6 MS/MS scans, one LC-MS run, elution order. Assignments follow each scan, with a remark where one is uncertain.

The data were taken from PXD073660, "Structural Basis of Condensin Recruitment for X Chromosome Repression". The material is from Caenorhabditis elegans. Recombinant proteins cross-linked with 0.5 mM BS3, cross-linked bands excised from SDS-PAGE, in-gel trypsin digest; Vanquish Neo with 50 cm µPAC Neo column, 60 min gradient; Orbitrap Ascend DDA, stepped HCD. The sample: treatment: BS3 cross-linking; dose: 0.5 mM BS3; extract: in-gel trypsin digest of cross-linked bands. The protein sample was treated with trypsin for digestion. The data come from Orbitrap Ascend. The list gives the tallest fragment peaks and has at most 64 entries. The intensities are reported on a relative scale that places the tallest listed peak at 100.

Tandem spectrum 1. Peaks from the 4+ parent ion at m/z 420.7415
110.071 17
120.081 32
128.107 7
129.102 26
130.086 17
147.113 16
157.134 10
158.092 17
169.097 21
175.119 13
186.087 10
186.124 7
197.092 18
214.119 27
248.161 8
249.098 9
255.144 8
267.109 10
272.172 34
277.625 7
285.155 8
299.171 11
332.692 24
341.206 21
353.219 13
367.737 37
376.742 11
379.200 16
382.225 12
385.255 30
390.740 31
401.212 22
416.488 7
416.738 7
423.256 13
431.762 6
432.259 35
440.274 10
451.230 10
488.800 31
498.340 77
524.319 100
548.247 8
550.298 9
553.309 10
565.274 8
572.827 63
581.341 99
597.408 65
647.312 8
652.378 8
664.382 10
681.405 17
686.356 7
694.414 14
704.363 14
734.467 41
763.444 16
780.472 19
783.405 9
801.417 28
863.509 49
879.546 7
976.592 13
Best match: KIRPADVVPET[-18.0106]IMTK
ID confidence: 60%
Lower-ranked matches: KIRPADVVPE[-18.0106]TIMTK 30%
Species: Caenorhabditis elegans | Observed mass: 1678.937 Da
Interpreted peaks, assuming the first: y1 +K = 147.113 | y2 +T = 248.161 | y3 +M = 379.200 | y6 +ET[-18.0106]I = 704.363 | y7 +P = 801.417 | y7++ = 401.212 | b6 = 681.405 | b6++ = 341.206 | b7 +V = 780.472 | b7++ = 390.740 | b8 +V = 879.546 | b8++ = 440.274 | b9 +P = 976.592 | b9++ = 488.800 | y1-H2O = 129.102 | y1-NH3 = 130.086 | y6-H2O = 686.356 | y7-H2O = 783.405 | b6-NH3 = 664.382 | b6-NH3++ = 332.692 | b7-NH3 = 763.444 | b7-NH3++ = 382.225 | b8-NH3++ = 431.762 | prec-NH3++++ = 416.488 | prec-NH3++++ M+1 = 416.738

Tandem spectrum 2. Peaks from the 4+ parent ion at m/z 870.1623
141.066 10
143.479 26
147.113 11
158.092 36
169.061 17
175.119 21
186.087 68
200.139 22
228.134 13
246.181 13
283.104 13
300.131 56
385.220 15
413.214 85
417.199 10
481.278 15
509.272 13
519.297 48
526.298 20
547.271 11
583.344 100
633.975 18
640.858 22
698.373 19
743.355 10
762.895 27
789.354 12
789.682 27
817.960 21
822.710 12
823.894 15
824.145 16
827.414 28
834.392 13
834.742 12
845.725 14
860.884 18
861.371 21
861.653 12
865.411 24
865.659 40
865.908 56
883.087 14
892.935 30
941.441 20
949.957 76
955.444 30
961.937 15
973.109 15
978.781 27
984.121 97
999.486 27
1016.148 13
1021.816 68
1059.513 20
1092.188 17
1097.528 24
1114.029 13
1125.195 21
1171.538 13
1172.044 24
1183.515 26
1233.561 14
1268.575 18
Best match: NANLISTDIAVDNDVNMEEDDKPGPSRPATVR with an aluminium ion in place of three protons (+23.958 Da) (unlocalised)
ID confidence: 90%
Species: Caenorhabditis elegans | Observed mass: 3476.620 Da
Interpreted peaks: y1 +R = 175.119 | y10++ = 519.297 | y11++ +K = 583.344 | y12++ +D = 640.858 | y13++ +D = 698.373 | y14++ +E = 762.895 | y15++ +E = 827.414 | y16++ +M = 892.935 | y17++ +N = 949.957 | y18++ +V = 999.486 | y20++ +ND = 1114.029 | y21++ +D[+23.9581] = 1183.515 | y21+++ = 789.354 | y23++ +AV = 1268.575 | y30++++ = 823.894 | b2 +NA = 186.087 | b3 +N = 300.131 | b4 +L = 413.214 | b5 +I = 526.298 | y7-NH3++ = 385.220 | y17-NH3++ = 941.441 | b2-NH3 = 169.061 | b3-NH3 = 283.104 | b5-NH3 = 509.272 | b12-H2O = 1233.561 | a2 = 158.092 | prec-H2O++++ = 865.659 | prec-NH3++++ = 865.908 | int NL-CO = 200.139 | int NL = 228.134 | int ISTD = 417.199 | y21+++ M+1 = 789.682 | y30++++ M+1 = 824.145

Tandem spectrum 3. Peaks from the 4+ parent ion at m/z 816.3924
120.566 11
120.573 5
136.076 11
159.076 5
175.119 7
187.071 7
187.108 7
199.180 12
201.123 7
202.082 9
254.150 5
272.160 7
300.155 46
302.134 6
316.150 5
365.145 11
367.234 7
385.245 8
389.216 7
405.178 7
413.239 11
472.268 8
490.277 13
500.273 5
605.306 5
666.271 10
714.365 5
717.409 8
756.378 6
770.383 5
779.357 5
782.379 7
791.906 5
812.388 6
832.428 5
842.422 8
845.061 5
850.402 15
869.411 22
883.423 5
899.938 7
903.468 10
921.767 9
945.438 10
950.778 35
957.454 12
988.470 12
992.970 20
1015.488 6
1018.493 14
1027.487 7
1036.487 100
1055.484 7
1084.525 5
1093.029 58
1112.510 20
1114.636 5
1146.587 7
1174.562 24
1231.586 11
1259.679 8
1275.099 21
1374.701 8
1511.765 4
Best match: ADLLSDVSNYISADDTAHDLKDANIDW[+15.9949]LR
ID confidence: 75%
Observed mass: 3261.540 Da
Interpreted peaks: y1 +R = 175.119 | y3 +W[+15.9949]L = 490.277 | y4 +D = 605.306 | y6 +NI = 832.428 | y7 +A = 903.468 | y8 +D = 1018.493 | y9 +K = 1146.587 | y10 +L = 1259.679 | y11 +D = 1374.701 | y12 +H = 1511.765 | y12++ = 756.378 | y13++ +A = 791.906 | y14++ +T = 842.422 | y15++ +D = 899.938 | y16++ +D = 957.454 | y17++ +A = 992.970 | y18++ +S = 1036.487 | y19++ +I = 1093.029 | y20++ +Y = 1174.562 | y21++ +N = 1231.586 | y22++ +S = 1275.099 | y22+++ = 850.402 | y23+++ +V = 883.423 | y24+++ +D = 921.767 | y25+++ +S = 950.778 | y26+++ +L = 988.470 | b2 +AD = 187.071 | b3 +L = 300.155 | b4 +L = 413.239 | b5 +S = 500.273 | b7 +DV = 714.365 | y3-H2O = 472.268 | y18-H2O++ = 1027.487 | y19-NH3++ = 1084.525 | a2 = 159.076 | a3 = 272.160 | a4 = 385.245 | int VS = 187.108 | int LS = 201.123 | int SN = 202.082 | int SDV = 302.134 | int LSD = 316.150 | int SNY = 365.145 | Imm-Y = 136.076

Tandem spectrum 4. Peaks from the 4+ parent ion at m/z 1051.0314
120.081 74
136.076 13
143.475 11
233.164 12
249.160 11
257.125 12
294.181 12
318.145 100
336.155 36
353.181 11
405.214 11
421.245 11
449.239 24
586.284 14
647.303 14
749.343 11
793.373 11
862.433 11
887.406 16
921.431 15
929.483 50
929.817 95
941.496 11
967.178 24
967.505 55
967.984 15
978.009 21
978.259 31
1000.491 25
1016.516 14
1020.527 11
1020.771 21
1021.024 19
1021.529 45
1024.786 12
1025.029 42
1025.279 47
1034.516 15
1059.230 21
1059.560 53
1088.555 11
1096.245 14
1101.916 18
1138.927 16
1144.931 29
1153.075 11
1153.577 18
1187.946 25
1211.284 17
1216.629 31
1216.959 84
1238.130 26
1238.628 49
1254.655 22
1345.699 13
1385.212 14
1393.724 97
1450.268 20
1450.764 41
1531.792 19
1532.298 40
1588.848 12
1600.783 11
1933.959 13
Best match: STFLSEQQLYLPTLGIENKPH[+57.0215]VAFEMGLLGNSGMFFK
ID confidence: 15%
Lower-ranked matches: STFLSEQQLYLPTLGIENK[+57.0215]PHVAFEMGLLGNSGMFFK 10%; STFLSEQQLYLPTLGIENKPHVAFE[+57.0215]MGLLGNSGMFFK 5%; STFLSEQQLYLPTLGIE[+57.0215]NKPHVAFEMGLLGNSGMFFK 5%
Observed mass: 4200.096 Da
Interpreted peaks, assuming the first: y2 +FK = 294.181 | y8 = 887.406 | y9 +L = 1000.491 | b3 +STF = 336.155 | b4 +L = 449.239 | b7 +SEQ = 793.373 | b8 +Q = 921.431 | b9 +L = 1034.516 | b25+++ = 967.505 | y11-NH3 = 1153.577 | b3-H2O = 318.145 | b6-H2O = 647.303 | a4 = 421.245 | int QLY = 405.214 | Imm-F = 120.081 | Imm-Y = 136.076

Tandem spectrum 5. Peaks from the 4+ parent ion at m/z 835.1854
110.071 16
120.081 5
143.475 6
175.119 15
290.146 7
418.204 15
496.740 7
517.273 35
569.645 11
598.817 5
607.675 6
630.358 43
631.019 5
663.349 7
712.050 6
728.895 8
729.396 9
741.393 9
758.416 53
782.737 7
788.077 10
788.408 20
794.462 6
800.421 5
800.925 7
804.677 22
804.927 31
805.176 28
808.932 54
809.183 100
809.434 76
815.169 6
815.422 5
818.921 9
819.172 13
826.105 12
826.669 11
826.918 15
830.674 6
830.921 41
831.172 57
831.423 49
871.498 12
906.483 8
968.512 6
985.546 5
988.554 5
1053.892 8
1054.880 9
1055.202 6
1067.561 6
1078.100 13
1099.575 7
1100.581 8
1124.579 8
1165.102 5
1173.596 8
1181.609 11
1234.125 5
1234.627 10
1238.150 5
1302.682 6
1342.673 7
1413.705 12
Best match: MGETVRPSSIVSFLLH[+57.0215]IANENNLQIVQDR
ID confidence: 20%
Lower-ranked matches: [+57.0215]-MGETVRPSSIVSFLLHIANENNLQIVQDR 15%
Observed mass: 3336.712 Da
Interpreted peaks, assuming the first: y1 +R = 175.119 | y2 +D = 290.146 | y3 +Q = 418.204 | y4 +V = 517.273 | y5 +I = 630.358 | y6 +Q = 758.416 | y7 +L = 871.498 | y8 +N = 985.546 | y11 +NEN = 1342.673 | y12 +A = 1413.705 | b15++ = 809.434 | b16++ +H[+57.0215] = 906.483 | b22++ = 1234.125 | y6-NH3 = 741.393 | y8-NH3 = 968.512 | b15-NH3++ = 800.925 | Imm-H = 110.071 | Imm-F = 120.081 | b22++ M+1 = 1234.627

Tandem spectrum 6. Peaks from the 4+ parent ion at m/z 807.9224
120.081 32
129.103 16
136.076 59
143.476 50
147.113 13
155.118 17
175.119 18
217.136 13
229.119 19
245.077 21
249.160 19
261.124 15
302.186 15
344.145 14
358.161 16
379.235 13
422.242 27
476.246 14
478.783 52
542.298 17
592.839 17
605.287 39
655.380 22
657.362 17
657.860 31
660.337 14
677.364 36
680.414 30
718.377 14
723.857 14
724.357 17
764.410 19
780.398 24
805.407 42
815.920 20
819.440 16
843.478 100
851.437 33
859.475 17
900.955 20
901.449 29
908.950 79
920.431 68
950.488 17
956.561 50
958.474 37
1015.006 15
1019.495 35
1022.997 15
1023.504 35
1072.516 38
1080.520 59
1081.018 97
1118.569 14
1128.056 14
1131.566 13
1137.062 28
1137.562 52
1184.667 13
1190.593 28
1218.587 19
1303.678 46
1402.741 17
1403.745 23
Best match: [+26.0157]-FKPAPLYILDEVDAALDLSHTANIGM[+15.9949]MIK
ID confidence: 25%
Lower-ranked matches: [+26.0157]-FKPAPLYILDEVDAALDLSHTANIGMM[+15.9949]IK 25%
Observed mass: 3227.660 Da
Interpreted peaks, assuming the first: y1 +K = 147.113 | y10 = 1131.566 | y11 +S = 1218.587 | y13++ +DL = 723.857 | y14++ +L = 780.398 | y15++ +A = 815.920 | y16++ +A = 851.437 | y17++ +D = 908.950 | y19++ +EV = 1022.997 | y20++ +D = 1080.520 | y21++ +L = 1137.062 | b2 +[+26.0157]-FK = 302.186 | b6 = 680.414 | b7 +Y = 843.478 | b7++ = 422.242 | b8 +I = 956.561 | b8++ = 478.783 | b10 +LD = 1184.667 | b10++ = 592.839 | b11++ +E = 657.362 | b13++ +VD = 764.410 | y1-H2O = 129.103 | y4-NH3++ = 261.124 | y16-CH4SO++ = 819.440 | y21-H2O++ = 1128.056 | int LD = 229.119 | int DE = 245.077 | int DEV = 344.145 | int LDE = 358.161 | int PAPL = 379.235 | int PAPLY = 542.298 | int PAPLYI = 655.380 | Imm-F = 120.081 | Imm-Y = 136.076 | y13++ M+1 = 724.357 | y19++ M+1 = 1023.504 | y20++ M+1 = 1081.018 | y21++ M+1 = 1137.562